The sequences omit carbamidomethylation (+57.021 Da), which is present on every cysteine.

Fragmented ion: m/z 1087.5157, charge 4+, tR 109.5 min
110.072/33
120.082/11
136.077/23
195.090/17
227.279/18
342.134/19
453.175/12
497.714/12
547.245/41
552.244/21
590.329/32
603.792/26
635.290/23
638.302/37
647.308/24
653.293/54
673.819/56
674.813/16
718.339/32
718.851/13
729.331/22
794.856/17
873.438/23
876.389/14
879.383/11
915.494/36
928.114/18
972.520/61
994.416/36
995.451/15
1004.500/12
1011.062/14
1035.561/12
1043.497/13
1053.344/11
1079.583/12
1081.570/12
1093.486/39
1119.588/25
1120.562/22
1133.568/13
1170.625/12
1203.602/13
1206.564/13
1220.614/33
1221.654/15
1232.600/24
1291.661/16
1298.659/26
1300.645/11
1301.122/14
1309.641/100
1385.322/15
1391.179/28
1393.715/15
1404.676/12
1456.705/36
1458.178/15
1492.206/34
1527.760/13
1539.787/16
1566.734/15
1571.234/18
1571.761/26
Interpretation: HGEEVTPEDVLSAAMYPDVFAHFKDFTATFGPLDSLNTR and a sodium ion in place of a proton (+21.982 Da), position not fixed by the fragments, 0.90
Observed mass: 4346.034 Da
Labelled peaks: imm H 110.072; imm F 120.082; imm Y 136.077; b2 195.090; PED internal 342.134; b4 453.175; b9++ 497.714; b10++ 547.245; b5 552.244; y5 590.329; b11++ 603.792; b6-H2O 635.290; b12-H2O++ 638.302; b12++ 647.308; b6 653.293; b13-H2O++ 673.819; b14++ 718.339; y23+++ 873.438; b8 879.383; y8 915.494; y9 972.520; b9 994.416; b10 1093.486; y10 1119.588; y21++ 1203.602; b11 1206.564; y11 1220.614; y12 1291.661; y23-H2O++ 1300.645; y23-NH3++ 1301.122; y23++ 1309.641; y24++ 1391.179; y25++ 1456.705; y26++ 1492.206; y27++ 1527.760; y14 1539.787; b15 1566.734; y28++ 1571.234

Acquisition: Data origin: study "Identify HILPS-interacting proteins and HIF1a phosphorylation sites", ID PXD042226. Sample origin: Homo sapiens. The sample: material: RNA pull-down eluate; treatment: bait: biotinylated sense HILPS RNA. Digestion: trypsin. Instrument and fragmentation method: Q Exactive, HCD.